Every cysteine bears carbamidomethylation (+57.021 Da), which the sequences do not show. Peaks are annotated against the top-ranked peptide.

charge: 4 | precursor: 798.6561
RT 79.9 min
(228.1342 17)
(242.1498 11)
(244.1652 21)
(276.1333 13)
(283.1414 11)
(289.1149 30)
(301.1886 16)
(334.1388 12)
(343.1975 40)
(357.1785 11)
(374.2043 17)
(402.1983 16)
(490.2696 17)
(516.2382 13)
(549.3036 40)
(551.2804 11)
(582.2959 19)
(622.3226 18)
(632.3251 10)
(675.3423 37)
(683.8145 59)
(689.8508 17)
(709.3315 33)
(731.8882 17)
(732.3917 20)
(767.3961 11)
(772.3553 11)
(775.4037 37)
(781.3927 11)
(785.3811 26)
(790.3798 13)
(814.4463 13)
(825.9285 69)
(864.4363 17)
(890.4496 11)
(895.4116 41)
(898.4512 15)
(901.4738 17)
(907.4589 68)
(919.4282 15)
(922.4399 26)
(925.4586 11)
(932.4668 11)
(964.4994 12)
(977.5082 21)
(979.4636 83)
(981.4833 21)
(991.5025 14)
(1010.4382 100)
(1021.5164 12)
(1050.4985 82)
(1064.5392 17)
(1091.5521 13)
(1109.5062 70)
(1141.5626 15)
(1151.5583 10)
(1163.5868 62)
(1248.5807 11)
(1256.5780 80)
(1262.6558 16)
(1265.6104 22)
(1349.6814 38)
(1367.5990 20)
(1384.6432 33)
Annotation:
  244.1652 y(2) +PK
  301.1886 y(3) +G
  551.2804 y(5) +SY
  622.3226 y(6) +A
  785.3811 y(7) +Y
  922.4399 y(8) +H
  979.4636 y(9) +G
  1050.4985 y(10) +A
  1163.5868 y(11) +L
  582.2959 y(11)++
  1262.6558 y(12) +V
  1349.6814 y(13) +S
  675.3423 y(13)++
  731.8882 y(14)++ +I
  775.4037 y(15)++ +S
  825.9285 y(16)++ +T
  907.4589 y(17)++ +Y
  289.1149 b(3) +SSN
  402.1983 b(4) +I
  516.2382 b(5) +N
  814.4463 b(8) +GKL
  901.4738 b(9) +S
  1064.5392 b(10) +Y
  1151.5583 b(11) +S
  1265.6104 b(12) +N
  689.8508 b(13)++ +L
  898.4512 y(17)-H2O++
  1248.5807 b(12)-NH3
  374.2043 a(4)
  228.1342 internal NI
  242.1498 internal LAG
  732.3917 y(14)++ isotope
Likeliest peptide: SSNINGKLSYSNLYTSISVLAGHYASYGPK (prob. 0.99)
Modified residues: none
Calculated mass: 3190.5935 Da
Explained intensity: 52%
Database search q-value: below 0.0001
Source protein: Photosystem II 11 kDa protein (PSB, D8LJ72)

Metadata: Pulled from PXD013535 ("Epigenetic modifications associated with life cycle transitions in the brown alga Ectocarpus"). The sample was obtained from Ectocarpus siliculosus. Recorded for this sample: strain: Ec32; material: histones from isolated nuclei; extract: acid-extracted histones, SDS-PAGE gel band, protease digest. The digesting enzyme was trypsin. Instrument: Q Exactive HF-X; fragmentation: HCD.